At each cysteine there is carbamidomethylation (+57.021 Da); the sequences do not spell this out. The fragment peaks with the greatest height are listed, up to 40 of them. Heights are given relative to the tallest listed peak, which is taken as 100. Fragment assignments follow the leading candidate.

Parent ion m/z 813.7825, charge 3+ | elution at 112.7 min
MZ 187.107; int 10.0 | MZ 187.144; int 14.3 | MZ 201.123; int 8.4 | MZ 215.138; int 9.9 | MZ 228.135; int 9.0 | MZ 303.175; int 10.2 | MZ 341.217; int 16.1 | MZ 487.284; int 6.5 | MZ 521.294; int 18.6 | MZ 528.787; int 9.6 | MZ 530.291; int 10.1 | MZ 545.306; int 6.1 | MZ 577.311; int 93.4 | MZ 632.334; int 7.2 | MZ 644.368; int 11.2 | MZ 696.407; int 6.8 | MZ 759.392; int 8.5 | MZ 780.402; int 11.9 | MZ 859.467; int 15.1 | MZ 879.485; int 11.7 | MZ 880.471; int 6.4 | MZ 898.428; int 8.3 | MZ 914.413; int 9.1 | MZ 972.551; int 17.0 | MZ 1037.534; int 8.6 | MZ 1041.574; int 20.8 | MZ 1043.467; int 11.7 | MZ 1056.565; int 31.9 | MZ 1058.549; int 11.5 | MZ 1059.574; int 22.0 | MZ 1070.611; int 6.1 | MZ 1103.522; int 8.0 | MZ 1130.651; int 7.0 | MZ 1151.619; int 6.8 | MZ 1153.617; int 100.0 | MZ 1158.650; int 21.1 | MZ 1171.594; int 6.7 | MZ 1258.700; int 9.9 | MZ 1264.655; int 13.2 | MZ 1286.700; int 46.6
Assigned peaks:
  303.175 y2 +QR
  545.306 y4 +LE
  644.368 y5 +V
  759.392 y6 +D
  1056.565 y9 +PSL
  528.787 y9^2+
  1153.617 y10 +P
  577.311 y10^2+
  696.407 b6
  859.467 b7 +Y
  972.551 b8 +I
  1059.574 b9 +S
  530.291 b9^2+
  1158.650 b10 +V
  1286.700 b11 +Q
  1264.655 y11-NH3
  632.334 y11-H2O^2+
  1041.574 b9-H2O
  521.294 b9-H2O^2+
  1130.651 a10
  187.107 int SV
  201.123 int IS
  228.135 int VQ
Candidate: TDLRPIYISVQPPSLDVLEQR (90%)
PTMs: none | Molecular formula: C109H179N29O34 | Calculated mass: 2438.3169 Da | Backbone bonds with an ion: 11 of 20 | Stretches of unproven order: T1-I6, P13-L15, L18-E19, Q20-R21

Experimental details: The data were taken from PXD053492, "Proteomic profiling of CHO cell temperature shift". Sample from Cricetulus griseus. The proteins were cleaved with trypsin. The instrument was Orbitrap Eclipse, and the fragmentation method was HCD.